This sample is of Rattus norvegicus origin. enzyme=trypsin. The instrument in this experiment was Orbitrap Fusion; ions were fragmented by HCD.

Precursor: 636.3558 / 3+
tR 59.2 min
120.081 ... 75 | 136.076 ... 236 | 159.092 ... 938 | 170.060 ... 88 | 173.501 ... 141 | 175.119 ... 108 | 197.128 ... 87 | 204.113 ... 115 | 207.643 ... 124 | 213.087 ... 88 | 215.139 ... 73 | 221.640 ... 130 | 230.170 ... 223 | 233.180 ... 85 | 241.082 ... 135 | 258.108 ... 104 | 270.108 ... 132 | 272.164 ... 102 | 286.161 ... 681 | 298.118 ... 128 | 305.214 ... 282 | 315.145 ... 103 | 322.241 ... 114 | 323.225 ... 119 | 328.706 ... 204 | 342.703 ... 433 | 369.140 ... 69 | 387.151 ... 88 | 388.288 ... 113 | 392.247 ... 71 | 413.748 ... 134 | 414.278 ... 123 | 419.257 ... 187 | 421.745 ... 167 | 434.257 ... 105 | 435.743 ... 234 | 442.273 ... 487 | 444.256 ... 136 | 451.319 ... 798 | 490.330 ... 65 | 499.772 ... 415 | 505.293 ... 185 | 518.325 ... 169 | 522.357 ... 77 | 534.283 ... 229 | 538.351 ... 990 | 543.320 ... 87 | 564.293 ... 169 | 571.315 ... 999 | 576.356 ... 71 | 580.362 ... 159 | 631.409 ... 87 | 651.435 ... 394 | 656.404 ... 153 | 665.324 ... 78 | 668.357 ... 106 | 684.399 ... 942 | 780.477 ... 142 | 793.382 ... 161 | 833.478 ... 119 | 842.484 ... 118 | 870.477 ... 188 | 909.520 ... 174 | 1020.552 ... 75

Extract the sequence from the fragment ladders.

Taking the precursor at m/z 636.3558 with its charge of 3+, we get a neutral mass of 1906.046 Da.

y-ion series, C-terminus onward, starting at 19.018 (water plus a proton):
y1 451.319: +432.301 = K(+304.21)
y2 538.351: +87.032 = S
y3 651.435: +113.084 = L/I
y4 780.477: +129.042 = E
y5 909.520: +129.043 = E
Delta mass, final y ion to intact peptide (MH+): 997.53 = a stretch that the mass alone does not identify

Reading the b ions from the N-terminus, with a proton (1.007) as the start:
b1 442.273: +441.266 = H with the terminal +304.21
b2 571.315: +129.042 = E
b3 684.399: +113.084 = L/I
b4 870.477: +186.078 = W

Given the precursor mass, the b ion at 870.477 and the y ion at 909.520 break bonds that are 128.06 apart: Q

Result: [TMTpro]-HELWQEELSK[TMTpro], 1906.045 Da (calculated). The mass differences alone cannot distinguish L from I.

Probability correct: 0.99
Fragment ions:
159.092	imm. W
221.640	b1^2
258.108	int QE
286.161	b2^2
305.214	intact tag
315.145	int WQ
342.703	b3^2
369.140	int QEE-18
387.151	int QEE
414.278	a1
435.743	b4^2
442.273	b1
451.319	y1
499.772	b5^2
538.351	y2
543.320	a2
564.293	b6^2
571.315	b2
651.435	y3
656.404	a3
684.399	b3
780.477	y4
842.484	a4
870.477	b4
909.520	y5
1020.552	y6-17